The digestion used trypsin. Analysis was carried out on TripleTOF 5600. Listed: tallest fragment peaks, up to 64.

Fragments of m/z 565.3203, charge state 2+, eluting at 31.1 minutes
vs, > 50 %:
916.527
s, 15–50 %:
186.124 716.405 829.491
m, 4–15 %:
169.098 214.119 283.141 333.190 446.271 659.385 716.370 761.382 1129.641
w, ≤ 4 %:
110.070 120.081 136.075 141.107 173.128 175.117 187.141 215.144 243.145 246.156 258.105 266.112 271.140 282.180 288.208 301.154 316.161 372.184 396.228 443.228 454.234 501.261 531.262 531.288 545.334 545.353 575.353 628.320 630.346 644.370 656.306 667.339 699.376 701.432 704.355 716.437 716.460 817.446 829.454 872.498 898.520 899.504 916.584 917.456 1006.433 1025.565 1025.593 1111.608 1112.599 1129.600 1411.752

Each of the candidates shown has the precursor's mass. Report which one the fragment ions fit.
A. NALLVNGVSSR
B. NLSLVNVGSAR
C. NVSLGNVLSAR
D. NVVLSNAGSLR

C, which is NVSLGNVLSAR. Totals of matched b and y ions: 1 for A, 3 for B, 11 for C and 6 for D.

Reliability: 99%
Explained peaks:
175.117 → y1+
186.124 → a2+
214.119 → b2+
246.156 → y2+
271.140 → int. GNV
283.141 → b3-H2O+
301.154 → b3+
316.161 → y3-NH3+
333.190 → y3+
396.228 → b4-H2O+
446.271 → y4+
454.234 → b5-NH3+
545.334 → y5+
659.385 → y6+
667.339 → b7-NH3+
699.376 → y7-NH3+
716.405 → y7+
829.491 → y8+
898.520 → y9-H2O+
899.504 → y9-NH3+
916.527 → y9+
1129.641 → prec+